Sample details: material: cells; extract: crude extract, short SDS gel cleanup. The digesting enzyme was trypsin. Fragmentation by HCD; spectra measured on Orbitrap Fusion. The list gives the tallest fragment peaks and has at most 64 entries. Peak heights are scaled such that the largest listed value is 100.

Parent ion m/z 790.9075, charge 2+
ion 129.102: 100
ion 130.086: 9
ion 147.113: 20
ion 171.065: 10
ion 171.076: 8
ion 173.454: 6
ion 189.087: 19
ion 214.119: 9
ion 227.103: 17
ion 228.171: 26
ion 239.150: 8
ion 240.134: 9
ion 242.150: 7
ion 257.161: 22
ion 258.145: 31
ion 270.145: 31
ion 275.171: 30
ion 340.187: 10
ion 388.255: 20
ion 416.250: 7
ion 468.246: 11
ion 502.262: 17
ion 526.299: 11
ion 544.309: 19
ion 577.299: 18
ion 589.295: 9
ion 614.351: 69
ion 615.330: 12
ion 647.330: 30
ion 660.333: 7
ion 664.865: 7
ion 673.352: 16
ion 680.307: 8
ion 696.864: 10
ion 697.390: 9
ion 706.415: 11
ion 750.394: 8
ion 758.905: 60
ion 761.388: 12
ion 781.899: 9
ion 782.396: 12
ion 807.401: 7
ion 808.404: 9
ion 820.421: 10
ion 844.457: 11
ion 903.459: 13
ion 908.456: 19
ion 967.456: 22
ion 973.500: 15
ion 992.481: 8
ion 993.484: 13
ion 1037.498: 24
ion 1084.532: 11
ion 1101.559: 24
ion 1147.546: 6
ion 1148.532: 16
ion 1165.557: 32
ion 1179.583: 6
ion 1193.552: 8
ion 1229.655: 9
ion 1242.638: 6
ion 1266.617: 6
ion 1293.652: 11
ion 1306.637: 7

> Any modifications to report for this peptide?
Yes. What should be reported: oxidation on M8.

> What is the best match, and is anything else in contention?
STVKQEFM[+15.9949]PEIQK
Assignment confidence: 99%

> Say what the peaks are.
129.102: y1-H2O | 130.086: y1-NH3 | 147.113: y1 | 171.076: b2-H2O | 189.087: b2 | 227.103: int(PE) | 228.171: int(VK) | 242.150: int(IQ) | 257.161: y2-H2O | 258.145: y2-NH3 | 270.145: b3-H2O | 275.171: y2 | 340.187: int(PEI) | 388.255: y3 | 416.250: b4 | 468.246: int(PEIQ) | 526.299: b5-H2O | 544.309: b5 | 614.351: y5 | 615.330: y10-CH4SO++ | 647.330: y10++ | 664.865: y11-CH4SO++ | 673.352: b6 | 696.864: y11++ | 697.390: y6-CH4SO | 758.905: precursor-CH4SO++ | 761.388: y6 | 781.899: precursor-H2O++ | 782.396: precursor-NH3++ | 820.421: b7 | 844.457: y7-CH4SO | 903.459: b8-CH4SO | 908.456: y7 | 967.456: b8 | 973.500: y8-CH4SO | 1037.498: y8 | 1101.559: y9-CH4SO | 1147.546: y9-H2O | 1148.532: y9-NH3 | 1165.557: y9 | 1193.552: b10 | 1229.655: y10-CH4SO | 1242.638: b11-CH4SO | 1293.652: y10 | 1306.637: b11

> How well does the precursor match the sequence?
The calculated m/z comes out at 790.9031, for an error of +5.6 ppm.

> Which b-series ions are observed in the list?
b2, b4, b5, b6, b7, b8, b10 and b11.